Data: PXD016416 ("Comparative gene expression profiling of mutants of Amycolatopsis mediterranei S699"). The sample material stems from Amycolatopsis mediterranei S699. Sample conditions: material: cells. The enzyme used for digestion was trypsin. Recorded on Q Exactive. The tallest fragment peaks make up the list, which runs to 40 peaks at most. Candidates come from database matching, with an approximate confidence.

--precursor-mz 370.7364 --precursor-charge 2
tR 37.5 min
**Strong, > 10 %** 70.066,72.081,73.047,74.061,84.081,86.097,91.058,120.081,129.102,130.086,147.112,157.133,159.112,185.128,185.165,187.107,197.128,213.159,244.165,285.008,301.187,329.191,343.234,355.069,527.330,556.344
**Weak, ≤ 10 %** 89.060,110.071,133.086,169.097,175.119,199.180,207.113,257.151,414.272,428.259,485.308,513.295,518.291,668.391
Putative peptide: ALAALGPK
Reliability: 99%
Mods: none
Error: -1.3 ppm
Intensity explained: 43%
Backbone bonds with an ion: 6 of 7
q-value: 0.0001
Protein match: Luciferase-like domain-containing protein (RAM_46725, A0A9R0P7U0)
Position in protein: 128-135
Taxon: Amycolatopsis mediterranei
Measured neutral mass: 739.458 Da
Peaks accounted for: imm. L/I 86.10 | a2 157.13 | y6 556.34 | y1-H2O 129.10 | b2 185.13 | y3 301.19 | imm. K-NH3 84.08 | imm. P 70.07 | y1 147.11 | y2 244.17 | y1-NH3 130.09 | y4 414.27 | y5 485.31